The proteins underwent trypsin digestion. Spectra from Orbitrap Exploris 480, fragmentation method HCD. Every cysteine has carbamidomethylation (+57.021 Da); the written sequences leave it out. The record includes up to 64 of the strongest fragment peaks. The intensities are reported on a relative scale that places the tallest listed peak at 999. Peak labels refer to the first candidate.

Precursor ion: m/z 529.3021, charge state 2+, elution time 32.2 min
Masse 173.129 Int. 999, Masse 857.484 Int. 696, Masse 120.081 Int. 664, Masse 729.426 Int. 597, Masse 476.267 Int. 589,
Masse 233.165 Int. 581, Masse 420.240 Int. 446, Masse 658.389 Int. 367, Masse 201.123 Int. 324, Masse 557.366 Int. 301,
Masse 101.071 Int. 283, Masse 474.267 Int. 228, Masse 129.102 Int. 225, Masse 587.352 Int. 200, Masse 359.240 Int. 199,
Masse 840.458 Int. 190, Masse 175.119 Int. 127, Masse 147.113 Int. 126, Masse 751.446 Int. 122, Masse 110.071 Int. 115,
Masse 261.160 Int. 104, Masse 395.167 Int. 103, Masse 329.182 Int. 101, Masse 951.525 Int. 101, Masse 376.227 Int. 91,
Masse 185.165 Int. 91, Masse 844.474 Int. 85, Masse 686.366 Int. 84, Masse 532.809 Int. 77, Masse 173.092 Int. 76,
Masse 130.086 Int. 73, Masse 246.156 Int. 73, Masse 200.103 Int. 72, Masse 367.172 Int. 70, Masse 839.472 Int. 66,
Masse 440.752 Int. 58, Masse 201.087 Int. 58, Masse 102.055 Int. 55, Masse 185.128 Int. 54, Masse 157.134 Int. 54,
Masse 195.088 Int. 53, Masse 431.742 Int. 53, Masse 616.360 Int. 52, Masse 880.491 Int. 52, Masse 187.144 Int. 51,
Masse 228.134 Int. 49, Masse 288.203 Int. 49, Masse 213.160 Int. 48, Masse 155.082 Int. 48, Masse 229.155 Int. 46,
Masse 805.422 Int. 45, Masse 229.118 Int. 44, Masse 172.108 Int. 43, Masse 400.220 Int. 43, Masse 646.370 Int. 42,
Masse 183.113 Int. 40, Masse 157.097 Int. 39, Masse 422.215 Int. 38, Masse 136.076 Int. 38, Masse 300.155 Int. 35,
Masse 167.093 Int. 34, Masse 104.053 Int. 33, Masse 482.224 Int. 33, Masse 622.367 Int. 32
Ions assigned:
m/z 175.119: y1 +R
m/z 246.156: y2 +A
m/z 359.240: y3 +I
m/z 474.267: y4 +D
m/z 587.352: y5 +L
m/z 658.389: y6 +A
m/z 729.426: y7 +A
m/z 857.484: y8 +Q
m/z 201.123: b2 +TV
m/z 329.182: b3 +Q
m/z 400.220: b4 +A
m/z 839.472: y8-H2O
m/z 840.458: y8-NH3
m/z 420.240: y8-H2O^2
m/z 183.113: b2-H2O
m/z 173.129: a2
m/z 157.134: internal-AL-CO
m/z 172.108: internal-QA-CO
m/z 185.128: internal-AL
m/z 200.103: internal-QA
m/z 228.134: internal-VQ
m/z 229.118: internal-LD
m/z 300.155: internal-ALD
m/z 101.071: imm. Q
Match: TVQAALDIAR (99%)
Theoretical neutral mass: 1056.5928 Da; Bonds covered: 8 of 9; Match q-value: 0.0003; Observed mass: 1056.590 Da